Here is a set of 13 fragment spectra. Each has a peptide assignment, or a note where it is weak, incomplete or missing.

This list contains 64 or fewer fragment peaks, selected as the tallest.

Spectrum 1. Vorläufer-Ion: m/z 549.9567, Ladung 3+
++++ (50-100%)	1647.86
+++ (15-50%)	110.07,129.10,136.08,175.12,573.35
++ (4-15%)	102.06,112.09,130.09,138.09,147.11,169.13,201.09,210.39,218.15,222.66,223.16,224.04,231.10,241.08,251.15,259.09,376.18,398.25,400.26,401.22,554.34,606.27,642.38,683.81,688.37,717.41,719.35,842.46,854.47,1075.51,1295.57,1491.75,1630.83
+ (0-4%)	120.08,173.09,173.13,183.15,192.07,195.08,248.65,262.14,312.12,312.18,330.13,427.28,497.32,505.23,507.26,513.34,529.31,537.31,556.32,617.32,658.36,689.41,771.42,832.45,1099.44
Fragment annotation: y1 +R = 175.12; y3++ +IR = 222.66; y4 +E = 573.35; y5 +D = 688.37; y12 = 1491.75; b3 +RLQ = 398.25; b4 +V = 497.32; b5 +G = 554.34; b6 +Y = 717.41; b9 +NED = 1075.51; y3-NH3 = 427.28; y4-NH3 = 556.32; b5-NH3 = 537.31; a6 = 689.41; parent = 1647.86; imm E = 102.06; imm R-NH3 = 112.09; imm Y = 136.08
Peptide: RLQVGYNEDEIRR, 99%
Calculated mass: 1646.8489 Da
Cleavages seen: 9 of 12
From protein: Global transcriptional regulator Spx (spx, O31602)
Protein positions: 100-112
Taxon: Bacillus subtilis
Neutral mass: 1646.848 Da

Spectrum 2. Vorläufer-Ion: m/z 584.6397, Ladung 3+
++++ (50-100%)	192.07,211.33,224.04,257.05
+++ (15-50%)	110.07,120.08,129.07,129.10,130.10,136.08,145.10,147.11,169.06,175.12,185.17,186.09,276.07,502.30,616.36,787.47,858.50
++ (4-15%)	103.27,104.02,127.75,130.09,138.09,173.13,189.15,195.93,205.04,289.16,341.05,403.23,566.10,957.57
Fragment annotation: y1 +R = 175.12; y3 +VE = 403.23; y4 +V = 502.30; y7 +ATI = 787.47; y8 +A = 858.50; y9 +V = 957.57; b2 +GQ = 186.09; b2-NH3 = 169.06; imm H = 110.07
Peptide: GQDNGSVHVAATIVVER, 90%
Calculated mass: 1750.8962 Da
Cleavages seen: 7 of 16
From protein: GTPase Era (era, P42182)
Protein positions: 222-238
Taxon: Bacillus subtilis
Neutral mass: 1750.897 Da

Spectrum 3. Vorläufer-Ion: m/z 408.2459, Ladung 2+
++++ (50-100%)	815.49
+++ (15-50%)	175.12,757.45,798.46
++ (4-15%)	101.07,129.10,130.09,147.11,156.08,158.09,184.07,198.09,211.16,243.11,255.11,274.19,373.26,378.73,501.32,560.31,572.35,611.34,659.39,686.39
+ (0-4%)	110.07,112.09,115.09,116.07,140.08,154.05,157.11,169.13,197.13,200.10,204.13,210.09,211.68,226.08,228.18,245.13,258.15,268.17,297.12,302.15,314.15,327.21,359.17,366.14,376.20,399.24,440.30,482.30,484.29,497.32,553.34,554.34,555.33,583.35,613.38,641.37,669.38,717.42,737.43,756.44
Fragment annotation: y1 +R = 175.12; y4 +GGS = 376.20; y6 +AI = 560.31; y7 +V = 659.39; b3 +RVA = 327.21; b4 +I = 440.30; b5 +G = 497.32; b6 +G = 554.34; b7 +S = 641.37; y1-H2O = 157.11; y1-NH3 = 158.09; y2-NH3 = 245.13; y3-NH3 = 302.15; y4-NH3 = 359.17; a2 = 228.18; a7 = 613.38; parent-H2O++ = 399.24; parent = 815.49; imm R-NH3 = 112.09
Peptide: RVAIGGSR, 90%
Calculated mass: 814.4773 Da
Cleavages seen: 7 of 7
From protein: Uncharacterized protein YjjA (yjjA, O34394)
Protein positions: 9-16
Taxon: Bacillus subtilis
Neutral mass: 814.477 Da

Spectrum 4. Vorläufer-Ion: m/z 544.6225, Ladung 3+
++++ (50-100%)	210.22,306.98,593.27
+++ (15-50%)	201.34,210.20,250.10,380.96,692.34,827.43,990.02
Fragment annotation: y7 = 593.27; y8 +V = 692.34; b8 = 827.43
Peptide: VNRGETVALVGMSGGGK, 60%
Neutral mass: 1630.846 Da

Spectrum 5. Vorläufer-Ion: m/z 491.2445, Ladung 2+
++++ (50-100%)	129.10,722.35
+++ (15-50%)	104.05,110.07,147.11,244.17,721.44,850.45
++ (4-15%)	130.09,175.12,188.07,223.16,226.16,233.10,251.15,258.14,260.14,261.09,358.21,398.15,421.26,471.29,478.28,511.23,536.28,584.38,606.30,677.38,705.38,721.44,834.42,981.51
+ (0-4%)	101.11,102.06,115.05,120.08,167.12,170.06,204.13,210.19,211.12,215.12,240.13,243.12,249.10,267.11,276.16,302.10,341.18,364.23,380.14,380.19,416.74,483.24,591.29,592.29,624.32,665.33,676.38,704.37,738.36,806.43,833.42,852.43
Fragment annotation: y1 +R = 175.12; y3 +FV = 421.26; y4 +D = 536.28; y5 +E = 665.33; y6 +G = 722.35; y7 +K = 850.45; b2 +MK = 260.14; y7-NH3 = 833.42; b2-NH3 = 243.12; internal-GED = 302.10; imm K = 101.11; imm E = 102.06; imm M = 104.05; imm F = 120.08
Peptide: MKGEDFVR, 99%
Calculated mass: 980.4750 Da
Cleavages seen: 6 of 7
From protein: Methionyl-tRNA formyltransferase (fmt, P94463)
Protein positions: 293-300
Taxon: Bacillus subtilis
Neutral mass: 980.474 Da

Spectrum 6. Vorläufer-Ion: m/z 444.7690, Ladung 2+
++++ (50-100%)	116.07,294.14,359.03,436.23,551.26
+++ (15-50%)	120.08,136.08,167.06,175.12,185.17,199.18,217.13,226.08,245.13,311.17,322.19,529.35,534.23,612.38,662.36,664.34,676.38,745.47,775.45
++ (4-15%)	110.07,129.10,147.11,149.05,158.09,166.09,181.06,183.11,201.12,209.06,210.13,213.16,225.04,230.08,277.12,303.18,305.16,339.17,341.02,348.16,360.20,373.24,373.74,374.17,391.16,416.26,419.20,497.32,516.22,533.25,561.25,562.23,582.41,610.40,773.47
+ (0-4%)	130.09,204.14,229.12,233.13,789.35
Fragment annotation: y1 +R = 175.12; y3 +AG = 303.18; y4 +L = 416.26; y5 +L = 529.35; y6 +M[+15.9949] = 676.38; y7 +V = 775.45; b2 +LV = 213.16; b3 +M[+15.9949] = 360.20; y1-NH3 = 158.09; y6-CH4SO = 612.38; a2 = 185.17
Peptide: LVM[+15.9949]LLAGR, 90%
Calculated mass: 887.5263 Da
Cleavages seen: 6 of 7
From protein: Aspartate--tRNA(Asp/Asn) ligase (aspS, O32038)
Protein positions: 541-548
Taxon: Bacillus subtilis
Neutral mass: 887.523 Da

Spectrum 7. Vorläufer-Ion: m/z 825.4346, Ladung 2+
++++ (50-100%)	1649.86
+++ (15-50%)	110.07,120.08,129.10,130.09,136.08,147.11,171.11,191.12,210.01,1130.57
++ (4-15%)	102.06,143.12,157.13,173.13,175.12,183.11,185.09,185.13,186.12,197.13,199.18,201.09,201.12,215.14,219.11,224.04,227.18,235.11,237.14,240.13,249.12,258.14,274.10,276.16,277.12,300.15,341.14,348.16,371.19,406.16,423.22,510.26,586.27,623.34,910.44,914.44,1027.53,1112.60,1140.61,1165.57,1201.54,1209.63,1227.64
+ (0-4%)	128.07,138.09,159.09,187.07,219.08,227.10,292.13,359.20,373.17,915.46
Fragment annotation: y1 +K = 147.11; y2 +E = 276.16; y3 +F = 423.22; y4 +S = 510.26; y5 +L = 623.34; b5 = 586.27; b8 +ITN = 914.44; b9 +I = 1027.53; b10 +L = 1140.61; b11 +S = 1227.64; y1-H2O = 129.10; y1-NH3 = 130.09; y2-H2O = 258.14; b11-H2O = 1209.63; parent = 1649.86; internal-ADI = 300.15; imm E = 102.06; imm F = 120.08; imm W = 159.09
Peptide: WRGADITNILSFEK, 99%
Calculated mass: 1648.8573 Da
Cleavages seen: 7 of 13
From protein: ATP-dependent DNA helicase PcrA (pcrA, O34580)
Protein positions: 259-272
Taxon: Bacillus subtilis
Neutral mass: 1648.855 Da

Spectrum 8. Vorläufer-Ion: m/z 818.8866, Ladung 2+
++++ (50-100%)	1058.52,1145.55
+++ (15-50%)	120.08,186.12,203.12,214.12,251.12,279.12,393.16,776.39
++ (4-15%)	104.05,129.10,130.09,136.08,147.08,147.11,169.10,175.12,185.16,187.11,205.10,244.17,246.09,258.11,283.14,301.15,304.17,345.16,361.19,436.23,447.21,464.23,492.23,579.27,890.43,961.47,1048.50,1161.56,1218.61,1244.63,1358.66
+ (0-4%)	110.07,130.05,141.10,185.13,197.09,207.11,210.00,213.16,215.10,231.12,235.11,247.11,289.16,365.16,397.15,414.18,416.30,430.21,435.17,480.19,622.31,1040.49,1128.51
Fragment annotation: y1 +R = 175.12; y2 +N = 289.16; y3 +F = 436.23; y4 +W = 622.31; y6 +PG = 776.39; y7 +N = 890.43; y8 +A = 961.47; y9 +P = 1058.52; y10 +S = 1145.55; y11 +V = 1244.63; y12 +N = 1358.66; b2 +FM = 279.12; b3 +N = 393.16; b4 +V = 492.23; b5 +S = 579.27; y10-NH3 = 1128.51; a2 = 251.12; a3 = 365.16; a4 = 464.23; internal-PA-CO = 141.10; internal-PA = 169.10; internal-NV-CO = 186.12; internal-VS = 187.11; internal-NV = 214.12; internal-MN = 246.09; internal-PAN = 283.14; internal-NVS = 301.15; internal-MNV = 345.16; imm M = 104.05; imm F = 120.08
Peptide: FMNVSPANPGWFNR, 99%
Calculated mass: 1635.7616 Da
Cleavages seen: 11 of 13
From protein: Transketolase (tkt, P45694)
Protein positions: 45-58
Taxon: Bacillus subtilis
Neutral mass: 1635.759 Da

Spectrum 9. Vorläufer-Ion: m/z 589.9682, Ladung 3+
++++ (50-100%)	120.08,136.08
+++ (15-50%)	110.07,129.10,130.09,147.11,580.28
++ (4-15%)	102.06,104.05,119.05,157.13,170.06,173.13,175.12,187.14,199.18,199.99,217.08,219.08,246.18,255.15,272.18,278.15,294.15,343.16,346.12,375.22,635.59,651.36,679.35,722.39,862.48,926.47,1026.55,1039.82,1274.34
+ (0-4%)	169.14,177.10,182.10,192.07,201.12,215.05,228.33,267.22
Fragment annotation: y1 +K = 147.11; y2 +M = 278.15; y5 +M[+15.9949]IL = 651.36; y6 +A = 722.39; y8 +GF = 926.47; b3 +GVH = 294.15; b6 +TNA = 580.28; b7 +V = 679.35; y1-NH3 = 130.09; y8-CH4SO = 862.48; a2 = 129.10; internal-AM[+15.9949] = 219.08; imm M = 104.05; imm H = 110.07; imm F = 120.08; imm Y = 136.08
Peptide: GVHTNAVYGFAM[+15.9949]ILMK, 98%
Calculated mass: 1766.8848 Da
Cleavages seen: 8 of 15
From protein: DNA polymerase I (polA, O34996)
Protein positions: 31-46
Taxon: Bacillus subtilis
Neutral mass: 1766.883 Da

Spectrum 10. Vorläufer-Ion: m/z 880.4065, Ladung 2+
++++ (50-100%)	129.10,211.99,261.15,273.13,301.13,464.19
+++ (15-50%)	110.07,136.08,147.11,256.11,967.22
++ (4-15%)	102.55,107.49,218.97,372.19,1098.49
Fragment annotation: y1 +K = 147.11; y2 +N = 261.15; y9 = 1098.49; b2 +NW = 301.13; b3 +Y = 464.19; y1-H2O = 129.10; y3-H2O = 372.19; a2 = 273.13; imm H = 110.07; imm Y = 136.08
Peptide: NWYVVHTYSGYENK, 90%
Calculated mass: 1758.8002 Da
Cleavages seen: 5 of 13
From protein: Transcription termination/antitermination protein NusG (nusG, Q06795)
Protein positions: 4-17
Taxon: Bacillus subtilis
Neutral mass: 1758.798 Da

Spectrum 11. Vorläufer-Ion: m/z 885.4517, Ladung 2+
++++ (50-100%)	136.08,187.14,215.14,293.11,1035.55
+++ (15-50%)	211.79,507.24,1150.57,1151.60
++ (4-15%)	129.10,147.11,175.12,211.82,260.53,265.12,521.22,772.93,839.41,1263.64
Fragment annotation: y1 +R = 175.12; y7 = 839.41; y9 +PV = 1035.55; y10 +D = 1150.57; y11 +L = 1263.64; b2 +TI = 215.14; b4 +YE = 507.24; a2 = 187.14; internal-TY = 265.12; internal-YE = 293.11; internal-YELD = 521.22; imm Y = 136.08
Peptide: TIYELDPVTLTYGER, 90%
Calculated mass: 1768.8883 Da
Cleavages seen: 6 of 14
From protein: Probable 3-hydroxyacyl-CoA dehydrogenase (fadN, O32178)
Protein positions: 311-325
Taxon: Bacillus subtilis
Neutral mass: 1768.889 Da

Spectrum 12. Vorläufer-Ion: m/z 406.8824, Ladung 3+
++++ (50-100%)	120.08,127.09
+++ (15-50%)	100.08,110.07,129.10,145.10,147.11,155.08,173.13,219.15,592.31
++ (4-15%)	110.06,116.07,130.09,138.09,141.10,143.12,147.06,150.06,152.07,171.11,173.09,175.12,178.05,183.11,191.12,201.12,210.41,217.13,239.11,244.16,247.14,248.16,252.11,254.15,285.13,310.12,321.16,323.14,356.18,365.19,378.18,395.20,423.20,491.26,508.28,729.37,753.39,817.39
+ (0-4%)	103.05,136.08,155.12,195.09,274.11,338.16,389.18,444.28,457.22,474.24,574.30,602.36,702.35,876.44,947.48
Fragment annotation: y1 +K = 147.11; y2 +C[+71.0371] = 321.16; y3 +G = 378.18; y4 +L = 491.26; y5 +T = 592.31; y6 +H = 729.37; y6++ = 365.19; y7 +F = 876.44; y8 +A = 947.48; y8++ = 474.24; y10++ +TV = 574.30; b2 +AT = 173.09; y1-H2O = 129.10; y1-NH3 = 130.09; b2-H2O = 155.08; b3-H2O = 254.15; a2 = 145.10; a3 = 244.16; internal-VA-CO = 143.12; internal-VA = 171.11; internal-TV-CO = 173.13; internal-TV-H2O = 183.11; internal-TV = 201.12; internal-HT = 239.11; internal-FH = 285.13; internal-AFHT = 457.22; imm H = 110.07; imm F = 120.08
Peptide: ATVAFHTLGC[+71.0371]K, 90%
From protein: Threonylcarbamoyladenosine tRNA methylthiotransferase MtaB (mtaB, P54462)
Protein positions: 2-12
Taxon: Bacillus subtilis
Neutral mass: 1217.625 Da

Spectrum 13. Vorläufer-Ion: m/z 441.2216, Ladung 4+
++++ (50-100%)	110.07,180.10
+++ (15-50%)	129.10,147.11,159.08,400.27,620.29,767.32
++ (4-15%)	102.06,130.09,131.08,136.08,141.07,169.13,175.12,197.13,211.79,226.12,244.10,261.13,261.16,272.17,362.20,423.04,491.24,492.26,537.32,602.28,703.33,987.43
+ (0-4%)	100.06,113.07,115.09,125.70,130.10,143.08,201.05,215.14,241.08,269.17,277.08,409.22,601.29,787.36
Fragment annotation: y1 +K = 147.11; y3 +PR = 400.27; y4 +H = 537.32; y4++ = 269.17; y12+++ = 492.26; b2 +TG = 159.08; y1-H2O = 129.10; y1-NH3 = 130.09; b2-H2O = 141.07; a2 = 131.08; imm E = 102.06; imm H = 110.07
Peptide: TGEISREDAEHHPRK, 90%
Calculated mass: 1760.8554 Da
Cleavages seen: 5 of 14
From protein: Protein phosphatase PrpC (prpC, O34779)
Protein positions: 148-162
Taxon: Bacillus subtilis
Neutral mass: 1760.857 Da

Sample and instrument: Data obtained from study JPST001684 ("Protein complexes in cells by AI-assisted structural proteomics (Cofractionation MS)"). The sample was prepared from Bacillus subtilis subsp. subtilis str. 168. Digestion protease: trypsin. Tandem mass spectra were obtained on Q Exactive.